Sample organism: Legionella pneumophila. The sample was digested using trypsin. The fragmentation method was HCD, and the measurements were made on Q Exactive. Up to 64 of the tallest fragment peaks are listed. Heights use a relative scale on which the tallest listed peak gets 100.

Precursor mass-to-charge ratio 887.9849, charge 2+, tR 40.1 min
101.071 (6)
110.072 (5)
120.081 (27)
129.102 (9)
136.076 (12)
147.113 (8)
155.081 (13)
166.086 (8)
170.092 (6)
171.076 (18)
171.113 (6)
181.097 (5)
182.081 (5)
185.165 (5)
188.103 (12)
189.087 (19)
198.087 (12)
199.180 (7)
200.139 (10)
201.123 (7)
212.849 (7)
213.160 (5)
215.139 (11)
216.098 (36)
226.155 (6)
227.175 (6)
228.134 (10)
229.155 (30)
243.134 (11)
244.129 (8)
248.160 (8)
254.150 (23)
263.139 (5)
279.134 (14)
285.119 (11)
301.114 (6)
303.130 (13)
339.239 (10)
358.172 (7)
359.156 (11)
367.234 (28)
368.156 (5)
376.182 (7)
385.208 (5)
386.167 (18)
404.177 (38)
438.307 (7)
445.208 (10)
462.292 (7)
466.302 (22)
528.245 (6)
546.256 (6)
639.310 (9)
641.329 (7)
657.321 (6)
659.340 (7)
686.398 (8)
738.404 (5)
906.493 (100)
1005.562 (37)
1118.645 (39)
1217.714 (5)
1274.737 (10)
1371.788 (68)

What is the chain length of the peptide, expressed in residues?
Number of residues: 17.

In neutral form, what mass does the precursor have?
Using (m/z − 1.00728) × 2, the mass is 1773.955 Da.

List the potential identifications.
1. STNTPGVIVPAFETITK: very strong

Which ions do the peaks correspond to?
immonium F (120.08) | y1-H2O+ (129.10) | y1+ (147.11) | int. PG (155.08) | b2-H2O+ (171.08) | int. VI-CO (185.17) | int. TN-CO (188.10) | b2+ (189.09) | int. TN-H2O (198.09) | int. VI (213.16) | int. TI (215.14) | int. TN (216.10) | y2+ (248.16) | int. PGV (254.15) | b3-H2O+ (285.12) | b3+ (303.13) | int. PGVI (367.23) | a4+ (376.18) | b4-H2O+ (386.17) | b4+ (404.18) | int. PAFE (445.21) | y4+ (462.29) | int. PGVIV (466.30) | int. PAFET (546.26) | b7-H2O+ (639.31) | b7+ (657.32) | int. PAFETI (659.34) | y13++ (686.40) | y6+ (738.40) | y8+ (906.49) | y9+ (1005.56) | y10+ (1118.65) | y11+ (1217.71) | y12+ (1274.74) | y13+ (1371.79)

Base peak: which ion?
It is y8+ at m/z 906.493: the last 8 residues (PAFETITK), charge 1+.

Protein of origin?
chitinase (O6C86_06065, A0AAP3HD61), residues 480 to 496 (other genes whose proteins hold it: 3).

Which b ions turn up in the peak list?
b2, b3, b4 and b7.

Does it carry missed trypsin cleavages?
None.